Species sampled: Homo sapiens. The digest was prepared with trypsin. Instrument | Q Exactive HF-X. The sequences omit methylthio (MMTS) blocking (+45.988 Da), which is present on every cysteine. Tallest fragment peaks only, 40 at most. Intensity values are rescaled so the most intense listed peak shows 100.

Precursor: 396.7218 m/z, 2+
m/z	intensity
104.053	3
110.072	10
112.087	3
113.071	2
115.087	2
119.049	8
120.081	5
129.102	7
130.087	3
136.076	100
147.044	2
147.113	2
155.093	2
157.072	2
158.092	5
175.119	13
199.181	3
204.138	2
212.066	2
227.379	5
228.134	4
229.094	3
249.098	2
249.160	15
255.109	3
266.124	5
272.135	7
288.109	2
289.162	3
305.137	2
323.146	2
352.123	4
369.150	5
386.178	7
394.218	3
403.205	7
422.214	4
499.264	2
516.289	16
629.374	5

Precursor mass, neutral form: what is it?
Multiplying (m/z − 1.00728) by 2 gives a neutral mass of 791.429 Da.

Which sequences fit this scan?
LYLGGNR
Conf.: fairly high, 90%

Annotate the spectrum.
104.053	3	unassigned
110.072	10	unassigned
112.087	3	immonium R-NH3
113.071	2	unassigned
115.087	2	unassigned
119.049	8	unassigned
120.081	5	unassigned
129.102	7	unassigned
130.087	3	unassigned
136.076	100	immonium Y
147.044	2	unassigned
147.113	2	unassigned
155.093	2	unassigned
157.072	2	unassigned
158.092	5	y1-NH3
175.119	13	y1
199.181	3	unassigned
204.138	2	unassigned
212.066	2	unassigned
227.379	5	unassigned
228.134	4	LGG internal
229.094	3	GGN internal
249.098	2	unassigned
249.160	15	a2
255.109	3	unassigned
266.124	5	unassigned
272.135	7	y2-NH3
288.109	2	unassigned
289.162	3	y2
305.137	2	unassigned
323.146	2	unassigned
352.123	4	unassigned
369.150	5	unassigned
386.178	7	y4-NH3
394.218	3	unassigned
403.205	7	y4
422.214	4	unassigned
499.264	2	y5-NH3
516.289	16	y5
629.374	5	unassigned

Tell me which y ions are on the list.
y1, y2, y4 and y5.

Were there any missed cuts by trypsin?
None present.